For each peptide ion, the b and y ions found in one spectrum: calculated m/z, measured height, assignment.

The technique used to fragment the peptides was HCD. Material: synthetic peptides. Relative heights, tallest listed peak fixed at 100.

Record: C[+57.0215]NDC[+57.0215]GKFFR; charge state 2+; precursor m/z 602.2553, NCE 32
175.119 59 y1
275.081 32 b2
322.187 40 y2
390.108 51 b3
407.705 37 y6++
465.219 27 y7++
469.256 97 y3
522.240 28 y8++
550.138 4 b4
597.351 18 y4
607.160 6 b5
654.372 67 y5
814.403 86 y6
929.430 100 y7
1043.473 28 y8

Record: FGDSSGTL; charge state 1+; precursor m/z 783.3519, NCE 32
132.102 4 y1
205.097 36 b2
233.150 25 y2
290.171 8 y3
320.124 100 b3
377.203 6 y4
407.156 43 b4
464.235 8 y5
494.188 22 b5
551.210 16 b6
636.284 4 y7
652.257 26 b7

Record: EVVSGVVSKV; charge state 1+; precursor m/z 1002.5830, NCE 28
229.118 9 b2
246.181 9 y2
328.187 12 b3
333.213 19 y3
415.219 9 b4
432.282 40 y4
472.240 55 b5
531.350 8 y5
571.309 100 b6
588.372 16 y6
670.377 47 b7
675.404 39 y7
757.409 22 b8
774.472 19 y8
885.504 16 b9

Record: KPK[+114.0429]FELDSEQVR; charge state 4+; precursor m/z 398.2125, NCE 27
175.119 33 y1
201.627 3 y3++
226.155 10 b2
274.187 52 y2
324.843 2 b7+++
353.854 2 b8+++
372.706 11 b5++
402.246 100 y3
429.248 4 b6++
468.293 6 b3
486.761 9 b7++
530.277 9 b8++
531.289 14 y4
615.361 9 b4
618.321 13 y5
733.348 6 y6
744.404 27 b5
857.488 9 b6
972.515 9 b7
1059.547 4 b8

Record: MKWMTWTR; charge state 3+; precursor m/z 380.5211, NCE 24
175.119 14 y1
223.615 4 b3++
231.627 5 y3++
260.143 10 b2
276.167 66 y2
282.150 4 y4++
339.659 1 b5++
432.698 1 b6++
446.222 10 b3
462.246 100 y3
504.758 40 y7++
563.294 53 y4
577.263 8 b4
678.310 4 b5
694.334 15 y5
880.413 17 y6